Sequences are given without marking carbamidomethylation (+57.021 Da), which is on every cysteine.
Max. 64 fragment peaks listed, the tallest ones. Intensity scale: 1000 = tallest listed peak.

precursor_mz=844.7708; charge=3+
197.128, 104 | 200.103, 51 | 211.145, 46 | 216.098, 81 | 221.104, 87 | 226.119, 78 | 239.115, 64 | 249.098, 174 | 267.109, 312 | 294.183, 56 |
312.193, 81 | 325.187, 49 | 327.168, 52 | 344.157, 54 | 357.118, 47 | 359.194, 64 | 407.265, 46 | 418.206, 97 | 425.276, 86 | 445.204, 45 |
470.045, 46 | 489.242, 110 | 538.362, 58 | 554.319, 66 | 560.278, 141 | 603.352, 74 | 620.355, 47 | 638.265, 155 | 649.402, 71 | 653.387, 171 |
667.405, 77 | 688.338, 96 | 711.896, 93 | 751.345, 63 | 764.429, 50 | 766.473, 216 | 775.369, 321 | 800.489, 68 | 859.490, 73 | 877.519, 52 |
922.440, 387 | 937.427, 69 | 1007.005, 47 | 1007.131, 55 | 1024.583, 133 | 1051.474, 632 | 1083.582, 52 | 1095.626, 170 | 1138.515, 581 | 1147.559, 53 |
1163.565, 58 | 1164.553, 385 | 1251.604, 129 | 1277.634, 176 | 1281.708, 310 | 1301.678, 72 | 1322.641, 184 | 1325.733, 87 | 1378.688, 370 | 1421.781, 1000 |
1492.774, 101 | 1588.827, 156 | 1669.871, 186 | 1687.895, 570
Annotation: 418.206 = y3+ +NER, 489.242 = y4+ +A, 560.278 = y5+ +A, 688.338 = y6+ +Q, 775.369 = y7+ +S, 922.440 = y8+ +F, 1051.474 = y9+ +E, 1138.515 = y10+ +S, 1251.604 = y11+ +L, 1322.641 = y12+ +A, 197.128 = b2+ +VP, 653.387 = b6+, 766.473 = b7+ +I, 1281.708 = b12+, 344.157 = internal-SQQ, 445.204 = internal-TSQQ, 554.319 = internal-PETLL, 667.405 = internal-PETLLI
Proposed peptide: VPETLLITSQQALSEFSQAANER
Probability: 99%
Other possibilities: nothing close
Modified residues: none; Monoisotopic mass: 2531.2867 Da; Precursor error: +1.5 ppm; Cleavages seen: 13 of 22; From protein: Protein-lysine N-methyltransferase EFM1 (EFM1, P38732); Protein positions: 54-76; Species: Saccharomyces cerevisiae; Observed mass: 2531.291 Da

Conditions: The sample originates from Saccharomyces cerevisiae. Experimental condition: material: affinity pull-down eluate. The peptides come from proteins digested with trypsin. What were the spectra measured on? Orbitrap Fusion Lumos. The peak lists were processed by MaxQuant, which moves fragments of known charge to their 1+ m/z.